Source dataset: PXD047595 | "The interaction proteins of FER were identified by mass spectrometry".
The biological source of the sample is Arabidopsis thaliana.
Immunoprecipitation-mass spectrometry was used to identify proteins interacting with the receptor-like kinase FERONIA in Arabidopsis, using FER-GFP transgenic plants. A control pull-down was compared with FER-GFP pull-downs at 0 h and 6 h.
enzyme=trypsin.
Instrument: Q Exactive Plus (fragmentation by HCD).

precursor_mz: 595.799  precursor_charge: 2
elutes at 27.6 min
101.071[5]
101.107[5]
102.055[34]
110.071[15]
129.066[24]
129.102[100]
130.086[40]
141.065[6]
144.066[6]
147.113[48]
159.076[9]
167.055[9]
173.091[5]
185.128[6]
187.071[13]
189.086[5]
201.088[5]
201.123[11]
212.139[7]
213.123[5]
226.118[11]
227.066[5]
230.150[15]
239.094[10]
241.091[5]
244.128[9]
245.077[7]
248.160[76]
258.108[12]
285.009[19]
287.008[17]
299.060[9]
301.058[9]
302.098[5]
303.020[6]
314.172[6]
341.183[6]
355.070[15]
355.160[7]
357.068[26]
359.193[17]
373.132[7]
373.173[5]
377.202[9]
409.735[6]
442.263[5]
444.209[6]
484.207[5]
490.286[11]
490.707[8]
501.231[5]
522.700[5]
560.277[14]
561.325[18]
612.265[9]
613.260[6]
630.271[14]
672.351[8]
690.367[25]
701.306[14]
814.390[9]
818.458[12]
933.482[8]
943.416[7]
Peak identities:
- y1 +K, 147.113
- y2 +T, 248.160
- y3 +E, 377.202
- y4 +L, 490.286
- y5 +A, 561.325
- y6 +E, 690.367
- y7 +K, 818.458
- y7++, 409.735
- y8 +D, 933.482
- y10++ +GE, 560.277
- b2 +AG, 129.066
- b3 +E, 258.108
- b4 +D, 373.132
- b5 +K, 501.231
- b6 +E, 630.271
- b7 +A, 701.306
- b8 +L, 814.390
- y1-H2O, 129.102
- y1-NH3, 130.086
- y2-H2O, 230.150
- y3-H2O, 359.193
- y6-H2O, 672.351
- b5-NH3, 484.207
- b6-H2O, 612.265
- a2, 101.071
- int(GE-CO), 159.076
- int(EA-CO), 173.091
- int(AL), 185.128
- int(GE), 187.071
- int(EA), 201.088
- int(ED-H2O), 227.066
- int(DK), 244.128
- int(ED), 245.077
- int(GED), 302.098
- int(EAL), 314.172
- int(EDK-H2O), 355.160
- int(EDK), 373.173
- int(KEAL), 442.263
- int(DKEA), 444.209
- Imm-K, 101.107
- Imm-E, 102.055
Matches: {"AGEDKEALETK": 0.99}
Chemical formula: C49H83N13O21
Calculated mass: 1189.5826 Da
Order not shown by the fragments: none